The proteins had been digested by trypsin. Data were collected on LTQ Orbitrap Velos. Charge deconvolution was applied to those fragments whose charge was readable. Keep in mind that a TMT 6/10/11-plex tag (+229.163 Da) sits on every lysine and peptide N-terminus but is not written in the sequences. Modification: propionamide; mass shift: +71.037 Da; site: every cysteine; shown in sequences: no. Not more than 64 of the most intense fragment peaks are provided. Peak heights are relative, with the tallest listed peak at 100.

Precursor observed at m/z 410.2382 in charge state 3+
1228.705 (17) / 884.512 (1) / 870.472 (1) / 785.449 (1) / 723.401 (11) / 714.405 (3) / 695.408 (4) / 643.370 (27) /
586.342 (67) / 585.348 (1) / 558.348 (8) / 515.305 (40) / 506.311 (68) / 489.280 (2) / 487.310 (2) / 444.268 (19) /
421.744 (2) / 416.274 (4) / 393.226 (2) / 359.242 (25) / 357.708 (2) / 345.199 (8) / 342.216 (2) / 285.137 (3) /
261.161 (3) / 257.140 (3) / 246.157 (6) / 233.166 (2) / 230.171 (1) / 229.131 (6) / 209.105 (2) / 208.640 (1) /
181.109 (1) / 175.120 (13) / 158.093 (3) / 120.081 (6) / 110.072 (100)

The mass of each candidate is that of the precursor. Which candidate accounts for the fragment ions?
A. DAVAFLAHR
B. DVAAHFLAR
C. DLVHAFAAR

Answer: B
Number of matched b and y ions: 8 for A, 16 for B and 4 for C.

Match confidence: 0.99
Annotation: 110.072 -> immonium H | 120.081 -> immonium F | 158.093 -> y1-NH3 | 175.120 -> y1 | 181.109 -> int. AH-CO | 209.105 -> int. AH | 229.131 -> y2-NH3 | 230.171 -> cleaved tag | 233.166 -> int. FL-CO | 246.157 -> y2 | 257.140 -> int. HF-CO | 261.161 -> int. FL | 285.137 -> int. HF | 342.216 -> y3-NH3 | 345.199 -> b1 | 357.708 -> y6²⁺ | 359.242 -> y3 | 393.226 -> y7²⁺ | 416.274 -> a2 | 444.268 -> b2 | 487.310 -> a3 | 489.280 -> y4-NH3 | 506.311 -> y4 | 515.305 -> b3 | 558.348 -> a4 | 586.342 -> b4 | 643.370 -> y5 | 695.408 -> a5 | 714.405 -> y6 | 723.401 -> b5 | 785.449 -> y7 | 870.472 -> b6 | 884.512 -> y8 | 1228.705 -> p